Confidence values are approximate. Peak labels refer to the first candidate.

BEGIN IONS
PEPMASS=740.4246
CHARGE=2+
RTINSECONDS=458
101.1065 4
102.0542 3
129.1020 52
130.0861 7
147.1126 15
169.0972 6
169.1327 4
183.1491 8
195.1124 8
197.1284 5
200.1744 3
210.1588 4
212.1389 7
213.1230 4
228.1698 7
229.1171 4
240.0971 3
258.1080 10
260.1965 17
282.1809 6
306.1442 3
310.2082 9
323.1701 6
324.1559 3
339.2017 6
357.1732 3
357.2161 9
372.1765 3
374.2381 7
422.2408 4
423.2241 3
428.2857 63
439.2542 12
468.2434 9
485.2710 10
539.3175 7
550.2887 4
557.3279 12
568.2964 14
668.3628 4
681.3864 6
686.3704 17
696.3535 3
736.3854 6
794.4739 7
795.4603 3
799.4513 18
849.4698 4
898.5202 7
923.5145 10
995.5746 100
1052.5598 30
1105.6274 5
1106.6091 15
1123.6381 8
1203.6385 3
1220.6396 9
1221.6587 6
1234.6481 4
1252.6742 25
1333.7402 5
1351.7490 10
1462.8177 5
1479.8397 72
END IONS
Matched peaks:
101.1065: a1
102.0542: Imm-E
129.1020: y1-18
130.0861: y1-17
147.1126: y1
169.0972: PA internal
169.1327: PV-28 internal
197.1284: PV internal
200.1744: a2
210.1588: b2-18
228.1698: b2
229.1171: VE internal
240.0971: EQ-18 internal
258.1080: EQ internal
260.1965: y2
282.1809: PAL internal
339.2017: b3-18
357.1732: VEQ internal
357.2161: b3
372.1765: IEE internal
428.2857: y4
439.2542: PVIE internal
468.2434: b4-17
485.2710: b4
539.3175: y5-18
557.3279: y5
568.2964: PVIEE internal
668.3628: y6-18
681.3864: b6
686.3704: y6
794.4739: b7
799.4513: y7
898.5202: y8
923.5145: b8
995.5746: y9
1052.5598: b9
1105.6274: y10-18
1106.6091: y10-17
1123.6381: y10
1220.6396: b11
1252.6742: y11
1333.7402: b12
1351.7490: y12
1479.8397: prec
What it could be:
1) KVEQPVIEEPALK (0.99)
Modified residues: none
Precursor mass error: +0.1 ppm
Backbone bonds with an ion: 11 of 12
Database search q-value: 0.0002
Precursor neutral mass: 1478.835 Da
Order taken from the database: P10-A11

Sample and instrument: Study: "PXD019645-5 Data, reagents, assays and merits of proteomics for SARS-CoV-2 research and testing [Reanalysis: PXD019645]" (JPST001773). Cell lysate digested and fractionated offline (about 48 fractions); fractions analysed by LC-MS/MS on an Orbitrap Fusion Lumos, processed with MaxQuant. The protease used was trypsin. Measurements were performed with Orbitrap Fusion Lumos as the instrument.